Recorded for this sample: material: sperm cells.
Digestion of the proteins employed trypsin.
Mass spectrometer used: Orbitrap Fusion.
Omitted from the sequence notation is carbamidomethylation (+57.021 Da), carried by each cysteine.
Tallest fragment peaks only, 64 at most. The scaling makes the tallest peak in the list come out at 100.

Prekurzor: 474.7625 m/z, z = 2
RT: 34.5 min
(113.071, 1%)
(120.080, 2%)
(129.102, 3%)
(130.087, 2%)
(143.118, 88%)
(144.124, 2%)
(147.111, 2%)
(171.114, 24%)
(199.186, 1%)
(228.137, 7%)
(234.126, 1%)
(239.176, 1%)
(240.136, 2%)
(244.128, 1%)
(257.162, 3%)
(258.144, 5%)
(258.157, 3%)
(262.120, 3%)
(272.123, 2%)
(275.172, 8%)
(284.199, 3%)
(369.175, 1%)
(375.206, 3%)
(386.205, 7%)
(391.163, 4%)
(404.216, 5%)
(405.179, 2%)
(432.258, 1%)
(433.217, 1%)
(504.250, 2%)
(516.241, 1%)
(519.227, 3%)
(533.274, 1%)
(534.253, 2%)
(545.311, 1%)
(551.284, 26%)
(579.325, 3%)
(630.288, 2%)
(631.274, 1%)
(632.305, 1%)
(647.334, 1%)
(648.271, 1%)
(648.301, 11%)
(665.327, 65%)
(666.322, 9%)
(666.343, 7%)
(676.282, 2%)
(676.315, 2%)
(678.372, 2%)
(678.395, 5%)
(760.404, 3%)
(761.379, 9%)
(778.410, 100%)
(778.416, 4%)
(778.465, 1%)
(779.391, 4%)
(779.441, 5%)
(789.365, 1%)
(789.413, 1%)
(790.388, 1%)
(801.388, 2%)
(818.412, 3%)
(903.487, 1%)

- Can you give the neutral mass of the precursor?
  947.510 Da. Working: subtract the proton mass 1.00728 from the m/z, then multiply by 2.

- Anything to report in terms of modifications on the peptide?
  None to report.

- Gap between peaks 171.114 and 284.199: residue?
  gap=113.085; residue=leucine or isoleucine (L/I); residue mass=113.084

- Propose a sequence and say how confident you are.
  GIINFEQK
Estimated confidence: secure, 99%

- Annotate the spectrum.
  - 120.080: imm F
- 129.102: y1-H2O
- 130.087: y1-NH3
- 143.118: a2
- 147.111: y1
- 171.114: b2
- 228.137: int IN
- 234.126: int NF-CO
- 257.162: y2-H2O
- 258.144: y2-NH3
- 262.120: int NF
- 275.172: y2
- 284.199: b3
- 375.206: int INF
- 386.205: y3-H2O
- 391.163: int NFE
- 404.216: y3
- 405.179: int FEQ
- 504.250: int INFE
- 533.274: y4-H2O
- 534.253: y4-NH3
- 545.311: b5
- 551.284: y4
- 648.301: y5-NH3
- 665.327: y5
- 760.404: y6-H2O
- 761.379: y6-NH3
- 778.410: y6

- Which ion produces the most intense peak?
  The identity of the m/z 778.410 peak is y6: the last 6 residues (INFEQK), charge 1+.

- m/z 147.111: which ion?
  The peak at m/z 147.111 is y1: the last residue (K), charge 1+.